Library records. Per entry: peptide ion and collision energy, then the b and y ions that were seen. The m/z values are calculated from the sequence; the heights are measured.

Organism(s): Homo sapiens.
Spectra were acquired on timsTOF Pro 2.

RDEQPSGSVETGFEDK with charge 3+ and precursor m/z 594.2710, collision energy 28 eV
[265.122,41.3] [b4(2+)] [272.135,11.6] [b2] [348.664,12.2] [y6(2+)] [391.182,19.8] [y3] [401.178,32.6] [b3] [413.185,44.2] [y7(2+)] [429.191,40.7] [b8(2+)] [462.719,34.9] [y8(2+)]
[478.725,29.7] [b9(2+)] [529.237,100.0] [b4] [534.746,14.0] [y10(2+)] [538.251,45.3] [y4] [543.247,26.2] [b10(2+)] [578.262,43.6] [y11(2+)] [595.272,37.2] [y5] [622.281,31.4] [b12(2+)]
[626.289,39.5] [b5] [626.788,53.5] [y12(2+)] [696.320,43.0] [y6] [713.321,22.1] [b6] [760.337,34.3] [b14(2+)] [770.343,25.0] [b7] [825.362,83.2] [y7] [857.375,36.0] [b8]
[924.431,36.0] [y8] [956.443,20.3] [b9] [1011.463,6.4] [y9] [1068.484,29.1] [y10] [1085.486,6.4] [b10]

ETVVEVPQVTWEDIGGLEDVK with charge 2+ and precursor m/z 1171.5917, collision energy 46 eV
[231.098,6.0] [b2] [246.181,3.8] [y2] [330.166,16.5] [b3] [361.208,20.2] [y3] [429.234,22.5] [b4] [490.251,2.3] [y4] [558.277,38.7] [b5] [603.335,13.7] [y5]
[657.345,100.0] [b6] [660.356,8.9] [y6] [717.378,20.7] [y7] [754.398,5.8] [b7] [830.462,6.0] [y8] [882.457,7.2] [b8] [945.489,3.8] [y9] [981.525,11.2] [b9]
[1074.531,5.8] [y10] [1082.573,6.2] [b10] [1260.611,5.3] [y11] [1361.658,4.0] [y12] [1460.727,5.2] [y13] [1685.838,5.3] [y15]

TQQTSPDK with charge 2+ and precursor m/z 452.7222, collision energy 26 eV
[230.114,31.4] [b2] [262.140,39.4] [y2] [358.172,46.7] [b3] [359.193,94.9] [y3] [446.225,42.3] [y4] [459.220,18.2] [b4] [546.252,25.5] [b5] [547.272,100.0] [y5]
[675.331,47.4] [y6] [803.389,29.2] [y7]

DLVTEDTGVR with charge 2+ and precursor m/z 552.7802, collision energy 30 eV
[229.118,56.4] [b2] [328.187,26.3] [b3] [331.209,27.6] [y3] [429.234,36.5] [b4] [432.257,34.0] [y4] [547.283,71.1] [y5] [558.277,28.9] [b5] [676.326,68.0] [y6]
[777.374,100.0] [y7] [876.442,19.2] [y8]

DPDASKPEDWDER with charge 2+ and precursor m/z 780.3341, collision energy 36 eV
[304.162,44.4] [y2] [328.114,100.0] [b3] [399.151,64.8] [b4] [486.183,40.7] [b5] [605.268,92.6] [y4] [614.278,77.8] [b6] [946.390,44.4] [y7] [1141.480,53.7] [b10]
[1161.517,18.5] [y9] [1256.507,37.0] [b11]

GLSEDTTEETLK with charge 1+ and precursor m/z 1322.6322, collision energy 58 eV
[361.245,23.2] [y3] [490.287,43.9] [y4] [502.214,16.2] [b5] [603.262,13.1] [b6] [619.330,19.7] [y5] [704.310,12.1] [b7] [720.377,20.2] [y6] [821.425,100.0] [y7]
[833.352,5.1] [b8] [936.452,13.1] [y8] [962.395,17.7] [b9] [1063.443,36.4] [b10] [1065.495,11.6] [y9] [1176.527,25.2] [b11]

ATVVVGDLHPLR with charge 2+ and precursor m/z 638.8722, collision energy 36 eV
[272.160,36.0] [b3] [371.229,20.0] [b4] [385.256,77.1] [y3] [470.297,28.0] [b5] [522.315,28.0] [y4] [635.399,100.0] [y5] [642.346,16.6] [b7] [750.426,38.9] [y6]
[755.430,26.9] [b8] [807.447,64.6] [y7] [892.489,15.4] [b9] [906.516,48.0] [y8] [1005.584,44.6] [y9] [1104.652,14.3] [y10]

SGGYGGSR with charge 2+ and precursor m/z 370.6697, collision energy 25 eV
[262.151,20.5] [y2] [319.172,6.3] [y3] [376.194,100.0] [y4] [479.188,13.7] [b6] [539.257,31.1] [y5] [596.279,51.6] [y6] [653.300,51.6] [y7]

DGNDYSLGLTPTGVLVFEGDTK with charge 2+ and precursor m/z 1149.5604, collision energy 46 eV
[420.209,100.0] [y4] [565.189,85.3] [b5] [696.320,73.5] [y6] [822.326,82.4] [b8] [935.411,35.3] [b9]

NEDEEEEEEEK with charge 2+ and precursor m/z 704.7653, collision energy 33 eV
[244.093,64.8] [b2] [276.155,67.0] [y2] [359.120,85.7] [b3] [405.198,65.9] [y3] [488.162,30.8] [b4] [534.241,63.7] [y4] [617.205,41.7] [b5] [663.283,100.0] [y5]
[746.247,27.5] [b6] [792.326,46.1] [y6] [875.290,31.9] [b7] [921.368,63.7] [y7] [1050.411,43.9] [y8] [1165.438,67.0] [y9]

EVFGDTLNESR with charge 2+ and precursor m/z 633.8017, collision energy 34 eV
[229.118,31.6] [b2] [262.151,30.2] [y2] [376.187,31.6] [b3] [391.194,27.9] [y3] [505.237,73.5] [y4] [548.235,9.6] [b5] [618.321,46.3] [y5] [649.283,38.2] [b6]
[719.368,100.0] [y6] [834.395,38.2] [y7] [876.410,18.4] [b8] [891.417,61.0] [y8] [1038.485,61.0] [y9]